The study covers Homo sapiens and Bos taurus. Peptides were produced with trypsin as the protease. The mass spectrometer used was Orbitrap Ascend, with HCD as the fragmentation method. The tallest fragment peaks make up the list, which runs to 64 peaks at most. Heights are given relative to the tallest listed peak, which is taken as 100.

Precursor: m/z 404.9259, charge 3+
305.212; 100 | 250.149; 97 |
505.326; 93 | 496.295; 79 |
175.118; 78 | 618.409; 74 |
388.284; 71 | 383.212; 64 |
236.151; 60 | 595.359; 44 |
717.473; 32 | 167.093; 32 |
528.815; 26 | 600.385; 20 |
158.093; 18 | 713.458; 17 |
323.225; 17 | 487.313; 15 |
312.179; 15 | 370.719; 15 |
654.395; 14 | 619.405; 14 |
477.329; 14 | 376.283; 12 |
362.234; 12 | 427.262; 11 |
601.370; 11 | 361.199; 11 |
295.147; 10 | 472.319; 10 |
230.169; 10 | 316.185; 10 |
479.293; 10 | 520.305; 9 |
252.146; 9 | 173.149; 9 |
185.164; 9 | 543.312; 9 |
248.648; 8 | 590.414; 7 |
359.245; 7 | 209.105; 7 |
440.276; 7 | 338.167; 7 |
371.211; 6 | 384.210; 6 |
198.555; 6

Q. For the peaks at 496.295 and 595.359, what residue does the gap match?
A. A difference of 99.064 is observed; it matches valine (V), residue mass 99.068.

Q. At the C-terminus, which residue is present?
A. That is arginine (R).

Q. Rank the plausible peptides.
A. [+304.2071]-TVLVIAHR
ID confidence: very strong, 99%
Not ruled out: none

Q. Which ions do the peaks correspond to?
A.
158.093 y1-NH3
175.118 y1
248.648 y4²⁺
295.147 y2-NH3
305.212 intact tag
312.179 y2
383.212 y3
477.329 a2
487.313 b2-H2O
496.295 y4
505.326 b2
590.414 a3
595.359 y5
618.409 b3
717.473 b4

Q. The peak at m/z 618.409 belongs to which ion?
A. Ion b3 is the peak at m/z 618.409: the first 3 residues (TVL), charge 1+.

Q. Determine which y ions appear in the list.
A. y1, y2, y3, y4 and y5.

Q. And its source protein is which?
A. Antigen peptide transporter 2 (TAP2, Q03519, Homo sapiens), residues 655 to 662 (not unique: other genes encoding it, 7).